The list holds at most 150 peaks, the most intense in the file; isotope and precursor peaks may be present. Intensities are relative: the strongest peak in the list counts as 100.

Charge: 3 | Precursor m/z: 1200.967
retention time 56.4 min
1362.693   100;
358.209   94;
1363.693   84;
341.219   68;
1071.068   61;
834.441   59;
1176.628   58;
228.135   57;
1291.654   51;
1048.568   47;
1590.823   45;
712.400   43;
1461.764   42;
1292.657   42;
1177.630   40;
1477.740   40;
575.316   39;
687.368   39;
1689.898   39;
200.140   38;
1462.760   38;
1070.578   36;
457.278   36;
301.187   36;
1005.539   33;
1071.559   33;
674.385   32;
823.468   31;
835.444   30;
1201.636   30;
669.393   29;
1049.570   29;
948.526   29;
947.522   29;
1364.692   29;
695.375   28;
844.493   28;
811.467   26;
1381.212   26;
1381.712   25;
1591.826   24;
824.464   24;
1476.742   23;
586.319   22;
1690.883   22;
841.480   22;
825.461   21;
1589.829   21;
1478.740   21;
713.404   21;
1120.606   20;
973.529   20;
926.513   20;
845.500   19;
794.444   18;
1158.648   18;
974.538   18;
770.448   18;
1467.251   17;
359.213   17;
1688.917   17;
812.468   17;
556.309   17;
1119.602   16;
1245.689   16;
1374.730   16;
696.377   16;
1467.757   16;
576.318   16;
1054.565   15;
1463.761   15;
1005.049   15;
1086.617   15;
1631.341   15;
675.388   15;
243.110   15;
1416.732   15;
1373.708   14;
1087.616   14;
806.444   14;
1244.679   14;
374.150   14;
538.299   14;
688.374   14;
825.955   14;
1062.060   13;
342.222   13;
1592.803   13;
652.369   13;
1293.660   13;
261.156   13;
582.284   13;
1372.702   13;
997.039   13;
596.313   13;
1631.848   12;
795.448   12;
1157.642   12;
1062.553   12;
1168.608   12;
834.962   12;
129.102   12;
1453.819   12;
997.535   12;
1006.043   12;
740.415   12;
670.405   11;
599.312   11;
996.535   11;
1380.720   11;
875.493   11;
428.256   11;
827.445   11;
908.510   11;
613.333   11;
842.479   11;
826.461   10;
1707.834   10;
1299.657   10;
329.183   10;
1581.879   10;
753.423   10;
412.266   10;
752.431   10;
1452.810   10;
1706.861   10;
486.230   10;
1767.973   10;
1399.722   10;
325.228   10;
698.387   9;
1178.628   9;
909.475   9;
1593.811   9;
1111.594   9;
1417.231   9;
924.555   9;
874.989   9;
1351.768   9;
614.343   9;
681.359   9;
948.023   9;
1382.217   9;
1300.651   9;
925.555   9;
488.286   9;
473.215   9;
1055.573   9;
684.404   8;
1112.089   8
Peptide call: NLISQLTAPVKWTQSVQNMVADGATLFTEVGPGK
Est. probability: 99%
Cleavages seen: 24 of 33
Species: Cellulophaga lytica
Measured neutral mass: 3599.879 Da
Order taken from the database: N1-L2, P9-W12, Q14-Q17, P32-K34
Ion assignments: 129.102 y1-H2O+, 200.140 a2+, 228.135 b2+, 243.110 QN internal, 301.187 y3+, 329.183 ISQ internal, 341.219 b3+, 342.222 b3+ iso1, 358.209 y4+, 359.213 y4+ iso1, 374.150 QNM internal, 428.256 b4+, 457.278 y5+, 473.215 VQNM internal, 538.299 b5-H2O+, 556.309 b5+, 586.319 y6+, 652.369 b6-NH3+, 669.393 b6+, 687.368 y7+, 688.374 y7+ iso1, 740.415 PVKWTQ internal, 752.431 b7-H2O+, 753.423 b7-NH3+, 770.448 b7+, 823.468 b8-H2O+, 824.464 b8-H2O+ iso1, 825.461 b8-H2O+ iso2, 826.461 b8-H2O+ iso3, 834.441 y8+, 835.444 y8+ iso1, 841.480 b8+, 842.479 b8+ iso1, 874.989 b16-H2O++, 875.493 b16-H2O++ iso1, 947.522 y9+, 948.526 y9+ iso1, 996.535 b18-NH3++, 997.039 b18-NH3++ iso1, 997.535 b18-NH3++ iso2, 1005.049 b18++, 1048.568 y10+, 1049.570 y10+ iso1, 1062.060 b19-NH3++, 1062.553 b19-NH3++ iso1, 1070.578 b19++, 1111.594 b20-NH3++, 1112.089 b20-NH3++ iso1, 1119.602 y11+, 1120.606 y11+ iso1, 1176.628 y12+, 1177.630 y12+ iso1, 1178.628 y12+ iso2, 1291.654 y13+, 1292.657 y13+ iso1, 1293.660 y13+ iso2, 1351.768 b12+, 1362.693 y14+, 1363.693 y14+ iso1, 1364.692 y14+ iso2, 1380.720 y26++, 1381.212 y26++ iso1, 1381.712 y26++ iso2, 1382.217 y26++ iso3, 1452.810 b13+, 1453.819 b13+ iso1, 1461.764 y15+, 1462.760 y15+ iso1, 1463.761 y15+ iso2, 1592.803 y16+, 1593.811 y16+ iso1, 1706.861 y17+

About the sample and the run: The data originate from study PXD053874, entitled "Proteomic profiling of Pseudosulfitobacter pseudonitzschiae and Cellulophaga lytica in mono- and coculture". Organisms in this study: Cellulophaga lytica and Pseudosulfitobacter pseudonitzschiae. Sample details: material: cells from agar colonies; medium: RMAR agar (1.2% agar). The digest was prepared with trypsin. Instrument: Orbitrap Exploris 480, HCD.